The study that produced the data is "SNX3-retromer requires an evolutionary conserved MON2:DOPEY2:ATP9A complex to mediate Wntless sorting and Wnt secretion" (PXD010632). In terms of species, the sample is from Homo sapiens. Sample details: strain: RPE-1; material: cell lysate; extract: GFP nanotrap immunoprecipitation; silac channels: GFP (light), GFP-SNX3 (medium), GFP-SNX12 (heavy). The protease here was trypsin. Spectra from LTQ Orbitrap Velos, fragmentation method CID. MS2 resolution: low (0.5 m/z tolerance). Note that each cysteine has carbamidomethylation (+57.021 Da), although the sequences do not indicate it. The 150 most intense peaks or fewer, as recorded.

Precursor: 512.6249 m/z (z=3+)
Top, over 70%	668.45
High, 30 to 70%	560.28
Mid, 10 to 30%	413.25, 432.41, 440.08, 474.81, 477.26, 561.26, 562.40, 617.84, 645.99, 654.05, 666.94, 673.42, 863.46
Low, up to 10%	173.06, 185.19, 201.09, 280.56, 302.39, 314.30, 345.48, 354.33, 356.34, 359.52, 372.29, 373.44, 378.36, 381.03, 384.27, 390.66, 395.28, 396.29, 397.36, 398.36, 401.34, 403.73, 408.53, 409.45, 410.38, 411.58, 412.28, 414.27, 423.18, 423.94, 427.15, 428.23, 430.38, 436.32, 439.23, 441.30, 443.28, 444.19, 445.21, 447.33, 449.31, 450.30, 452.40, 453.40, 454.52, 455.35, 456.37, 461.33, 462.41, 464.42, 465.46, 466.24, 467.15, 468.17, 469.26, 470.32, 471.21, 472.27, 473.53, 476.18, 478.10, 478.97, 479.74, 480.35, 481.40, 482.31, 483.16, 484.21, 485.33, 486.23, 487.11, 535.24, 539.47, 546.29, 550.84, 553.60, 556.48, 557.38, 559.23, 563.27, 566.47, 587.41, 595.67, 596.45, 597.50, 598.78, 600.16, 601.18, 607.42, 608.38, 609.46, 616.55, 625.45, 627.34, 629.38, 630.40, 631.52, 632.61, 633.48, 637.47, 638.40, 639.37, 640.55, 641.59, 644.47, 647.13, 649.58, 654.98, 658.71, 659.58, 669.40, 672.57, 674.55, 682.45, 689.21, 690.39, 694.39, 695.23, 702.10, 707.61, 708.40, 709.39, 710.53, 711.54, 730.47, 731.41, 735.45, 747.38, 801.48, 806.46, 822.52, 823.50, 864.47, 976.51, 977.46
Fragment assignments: 185.19 is y1 +R(+10.01), 413.25 is y3 +VE, 560.28 is y4 +F, 673.42 is y5 +I, 730.47 is y6 +G, 801.48 is y7 +A, 668.45 is y12++, 201.09 is b2 +SI, 607.42 is b6, 735.45 is b7 +Q, 806.46 is b8 +A, 863.46 is b9 +G, 432.41 is b9++, 976.51 is b10 +I, 562.40 is b11++ +F, 414.27 is y3 M+1, 561.26 is y4 M+1, 674.55 is y5 M+1, 864.47 is b9 M+1
Peptide matches:
1. SIVHAVQAGIFVER(+10.01) (0.99)
PTMs: a heavy SILAC label on R14 | Molecular formula: C63[13C]6H112N16[15N]4O19 | Calculated mass: 1534.8495 Da | Intensity explained: 29% | Backbone bonds with an ion: 8 of 13 | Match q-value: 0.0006 | Residues the ladder does not order: S1-I2, V3-V6, V12-E13